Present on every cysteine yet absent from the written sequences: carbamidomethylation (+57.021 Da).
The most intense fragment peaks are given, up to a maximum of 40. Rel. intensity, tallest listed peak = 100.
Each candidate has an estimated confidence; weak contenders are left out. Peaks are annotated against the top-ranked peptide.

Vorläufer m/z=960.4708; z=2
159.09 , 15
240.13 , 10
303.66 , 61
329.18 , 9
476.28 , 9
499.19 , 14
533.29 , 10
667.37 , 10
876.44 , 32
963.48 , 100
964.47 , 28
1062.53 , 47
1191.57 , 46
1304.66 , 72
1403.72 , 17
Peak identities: 876.44 y9+; 963.48 y10+; 1062.53 y11+; 1191.57 y12+; 1304.66 y13+; 1403.72 y14+; 499.19 b5-H2O+; 159.09 immonium W
Sequence: WGDGTVLEVSGSGSAQELK
Reliability: 0.90
Precursor error: -0.1 ppm
Cleavages seen: 6 of 18
Protein match: ATP-dependent DNA helicase (pcrA, A0AAX1K3J8)
Residues: 717-735
Order not shown by the fragments: W1-T5, G11-K19

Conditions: The sample originates from Streptococcus mutans serotype C. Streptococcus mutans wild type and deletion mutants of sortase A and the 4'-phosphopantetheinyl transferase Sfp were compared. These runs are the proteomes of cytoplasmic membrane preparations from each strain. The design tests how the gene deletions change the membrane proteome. Sample conditions: material: cytoplasmic membrane; medium: Terleckyj defined medium; genotype: wild type. Peptides were generated by digestion with trypsin. Recorded on Q Exactive HF.